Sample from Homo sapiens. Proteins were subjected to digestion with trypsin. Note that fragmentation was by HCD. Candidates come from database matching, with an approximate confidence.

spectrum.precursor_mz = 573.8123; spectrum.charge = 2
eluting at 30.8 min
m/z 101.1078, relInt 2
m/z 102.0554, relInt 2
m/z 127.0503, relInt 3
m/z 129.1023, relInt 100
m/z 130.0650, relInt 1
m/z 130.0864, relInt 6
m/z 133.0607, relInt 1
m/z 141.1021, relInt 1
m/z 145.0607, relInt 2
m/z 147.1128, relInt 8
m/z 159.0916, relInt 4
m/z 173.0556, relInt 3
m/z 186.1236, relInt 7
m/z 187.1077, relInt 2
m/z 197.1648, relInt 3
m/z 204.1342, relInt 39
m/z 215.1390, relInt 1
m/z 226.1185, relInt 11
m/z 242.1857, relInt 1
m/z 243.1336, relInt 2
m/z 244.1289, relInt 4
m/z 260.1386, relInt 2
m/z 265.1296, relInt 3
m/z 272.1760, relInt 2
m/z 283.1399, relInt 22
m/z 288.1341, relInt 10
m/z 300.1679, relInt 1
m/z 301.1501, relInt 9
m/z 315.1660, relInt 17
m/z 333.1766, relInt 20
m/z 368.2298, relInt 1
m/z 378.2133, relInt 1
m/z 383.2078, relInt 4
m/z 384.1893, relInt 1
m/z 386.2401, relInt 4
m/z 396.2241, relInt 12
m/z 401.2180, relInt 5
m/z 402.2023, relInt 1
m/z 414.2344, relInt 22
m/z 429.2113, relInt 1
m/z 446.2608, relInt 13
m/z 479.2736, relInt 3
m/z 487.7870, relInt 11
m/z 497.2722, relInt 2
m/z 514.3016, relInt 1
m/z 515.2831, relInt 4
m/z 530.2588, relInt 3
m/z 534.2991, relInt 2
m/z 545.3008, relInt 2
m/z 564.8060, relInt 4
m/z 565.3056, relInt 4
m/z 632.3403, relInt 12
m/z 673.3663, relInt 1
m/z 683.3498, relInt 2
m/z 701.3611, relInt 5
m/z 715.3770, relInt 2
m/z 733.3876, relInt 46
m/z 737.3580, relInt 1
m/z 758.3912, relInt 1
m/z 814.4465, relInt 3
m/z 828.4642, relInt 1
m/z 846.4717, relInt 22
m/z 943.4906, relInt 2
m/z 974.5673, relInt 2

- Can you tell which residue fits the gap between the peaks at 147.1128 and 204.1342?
  Peak-to-peak difference 57.0214; matches glycine (G), residue mass 57.0215.

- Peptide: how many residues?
  10 residues in total.

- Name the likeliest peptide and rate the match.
  1. GDKITWIEGK (almost certain)

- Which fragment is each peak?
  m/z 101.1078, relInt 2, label imm K
m/z 102.0554, relInt 2, label imm E
m/z 127.0503, relInt 3, label ?
m/z 129.1023, relInt 100, label y1-H2O
m/z 130.0650, relInt 1, label ?
m/z 130.0864, relInt 6, label y1-NH3
m/z 133.0607, relInt 1, label ?
m/z 141.1021, relInt 1, label ?
m/z 145.0607, relInt 2, label a2
m/z 147.1128, relInt 8, label y1
m/z 159.0916, relInt 4, label imm W
m/z 173.0556, relInt 3, label b2
m/z 186.1236, relInt 7, label y2-H2O
m/z 187.1077, relInt 2, label y2-NH3
m/z 197.1648, relInt 3, label ?
m/z 204.1342, relInt 39, label y2
m/z 215.1390, relInt 1, label IT internal
m/z 226.1185, relInt 11, label ?
m/z 242.1857, relInt 1, label KI internal
m/z 243.1336, relInt 2, label IE internal
m/z 244.1289, relInt 4, label DK internal
m/z 260.1386, relInt 2, label TW-CO internal
m/z 265.1296, relInt 3, label ?
m/z 272.1760, relInt 2, label WI-CO internal
m/z 283.1399, relInt 22, label b3-H2O
m/z 288.1341, relInt 10, label TW internal
m/z 300.1679, relInt 1, label WI internal
m/z 301.1501, relInt 9, label b3
m/z 315.1660, relInt 17, label y3-H2O
m/z 333.1766, relInt 20, label y3
m/z 368.2298, relInt 1, label ?
m/z 378.2133, relInt 1, label ?
m/z 383.2078, relInt 4, label ITW-H2O internal
m/z 384.1893, relInt 1, label ?
m/z 386.2401, relInt 4, label a4
m/z 396.2241, relInt 12, label b4-H2O
m/z 401.2180, relInt 5, label ITW internal
m/z 402.2023, relInt 1, label ?
m/z 414.2344, relInt 22, label b4
m/z 429.2113, relInt 1, label WIE internal
m/z 446.2608, relInt 13, label y4
m/z 479.2736, relInt 3, label y8-NH3 2+
m/z 487.7870, relInt 11, label y8 2+
m/z 497.2722, relInt 2, label b5-H2O
m/z 514.3016, relInt 1, label ITWI internal
m/z 515.2831, relInt 4, label b5
m/z 530.2588, relInt 3, label TWIE internal
m/z 534.2991, relInt 2, label ?
m/z 545.3008, relInt 2, label y9 2+
m/z 564.8060, relInt 4, label p-H2O 2+
m/z 565.3056, relInt 4, label p-H2O 2+ M+1
m/z 632.3403, relInt 12, label y5
m/z 673.3663, relInt 1, label a6
m/z 683.3498, relInt 2, label b6-H2O
m/z 701.3611, relInt 5, label b6
m/z 715.3770, relInt 2, label y6-H2O
m/z 733.3876, relInt 46, label y6
m/z 737.3580, relInt 1, label ?
m/z 758.3912, relInt 1, label ?
m/z 814.4465, relInt 3, label b7
m/z 828.4642, relInt 1, label y7-H2O
m/z 846.4717, relInt 22, label y7
m/z 943.4906, relInt 2, label b8
m/z 974.5673, relInt 2, label y8